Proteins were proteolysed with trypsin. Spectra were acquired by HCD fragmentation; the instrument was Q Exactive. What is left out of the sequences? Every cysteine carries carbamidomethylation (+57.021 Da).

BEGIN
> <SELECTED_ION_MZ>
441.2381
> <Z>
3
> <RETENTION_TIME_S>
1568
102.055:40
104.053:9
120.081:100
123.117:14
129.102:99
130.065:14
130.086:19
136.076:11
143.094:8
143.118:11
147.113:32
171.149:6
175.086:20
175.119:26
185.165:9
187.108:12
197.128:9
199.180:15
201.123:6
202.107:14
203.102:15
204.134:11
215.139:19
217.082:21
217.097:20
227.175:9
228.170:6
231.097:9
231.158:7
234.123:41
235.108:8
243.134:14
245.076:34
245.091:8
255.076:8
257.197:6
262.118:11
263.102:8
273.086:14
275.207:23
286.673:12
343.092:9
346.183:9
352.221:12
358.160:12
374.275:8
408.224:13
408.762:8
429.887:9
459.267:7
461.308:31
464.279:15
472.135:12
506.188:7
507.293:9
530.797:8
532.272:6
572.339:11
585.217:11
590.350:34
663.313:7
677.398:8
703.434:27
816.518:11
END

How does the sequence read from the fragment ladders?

Since the precursor at m/z 441.2381 has charge 3+, its neutral mass is 1320.692 Da.

y series, C-terminal residue first, counted from water plus a proton (19.018):
y1 147.113: +128.095 = K
y2 275.207: +128.094 = K
y3 374.275: +99.068 = V
y4 461.308: +87.033 = S
y5 590.350: +129.042 = E
y6 703.434: +113.084 = L/I
y7 816.518: +113.084 = L/I
Remainder from the last y ion to MH+: 505.18 = an open gap

b series from the N-terminal end, starting value H+ (1.007):
b2 262.118: +261.111 = possibly F + N (order not shown)
b4 506.188: +244.070 = possibly D + E, or M(+15.99) + P (order not shown)

These singly charged ions give only part of the sequence: [261.111][244.070]LLESVKK. Mass does not tell L from I, so L stands for either.

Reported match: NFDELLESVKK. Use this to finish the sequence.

261.111 Da is NF, whose residues add up to 261.111.
244.070 Da is DE, whose residues add up to 244.070.
Its calculated mass is 1320.693 Da, and the precursor gives 1320.692.

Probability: 99%
Peak assignments: imm F = 120.081, y1-H2O = 129.102, a2 = 234.123, imm E = 102.055, y5 = 590.350, int. DE = 245.076, y1 = 147.113, y4 = 461.308, y6 = 703.434, y2 = 275.207, int. ES = 217.082, int. EL-CO = 215.139, y1-NH3 = 130.086, int. LL-CO = 199.180, y8-H2O++ = 464.279, int. EL = 243.134, y6++ = 352.221, int. DEL = 358.160, y5-H2O++ = 286.673, int. SV = 187.108, y5-H2O = 572.339, y7 = 816.518, b2 = 262.118, int. LL = 227.175, y9++ = 530.797, int. FD-CO = 235.108, b2-NH3 = 245.091, y7++ = 408.762, y3 = 374.275, int. FD = 263.102, y4++ = 231.158, b4 = 506.188, y2-H2O = 257.197, int. VK = 228.170